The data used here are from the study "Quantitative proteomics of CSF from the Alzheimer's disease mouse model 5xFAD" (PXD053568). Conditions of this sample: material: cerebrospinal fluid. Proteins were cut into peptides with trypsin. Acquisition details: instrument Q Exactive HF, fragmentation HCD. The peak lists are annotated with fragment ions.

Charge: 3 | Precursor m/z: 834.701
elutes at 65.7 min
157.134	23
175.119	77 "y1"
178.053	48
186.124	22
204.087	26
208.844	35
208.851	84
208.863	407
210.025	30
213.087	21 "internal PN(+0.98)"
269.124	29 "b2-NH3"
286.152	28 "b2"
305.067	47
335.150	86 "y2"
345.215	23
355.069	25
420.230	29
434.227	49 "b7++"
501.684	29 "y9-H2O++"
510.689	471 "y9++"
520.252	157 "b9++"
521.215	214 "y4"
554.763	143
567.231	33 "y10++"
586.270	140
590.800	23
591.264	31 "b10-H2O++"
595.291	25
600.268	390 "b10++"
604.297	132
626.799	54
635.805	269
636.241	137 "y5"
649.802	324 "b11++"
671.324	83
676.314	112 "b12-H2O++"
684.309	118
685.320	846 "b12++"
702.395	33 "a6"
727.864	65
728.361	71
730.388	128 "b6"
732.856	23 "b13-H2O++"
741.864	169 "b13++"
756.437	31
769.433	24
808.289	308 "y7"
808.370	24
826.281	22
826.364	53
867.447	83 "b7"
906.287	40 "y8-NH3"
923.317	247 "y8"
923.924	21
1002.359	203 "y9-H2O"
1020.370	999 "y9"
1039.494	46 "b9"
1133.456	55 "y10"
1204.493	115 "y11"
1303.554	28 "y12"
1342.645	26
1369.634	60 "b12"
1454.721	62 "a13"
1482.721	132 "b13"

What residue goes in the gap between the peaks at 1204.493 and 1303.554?
That is a gap of 99.061, so it matches valine (V) (residue mass 99.068).

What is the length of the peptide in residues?
It contains 22 residues.

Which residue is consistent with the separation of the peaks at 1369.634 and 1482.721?
The residue mass of leucine or isoleucine (L/I) is 113.084, which matches the gap of 113.087.

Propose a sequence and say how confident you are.
ERFPSLHGDC(+57.02)VALPN(+0.98)GDDGEC(+57.02)R
Confidence in the match: confident, 99%

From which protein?
Kininogen-1 (Kng1, O08677), residues 208 to 229.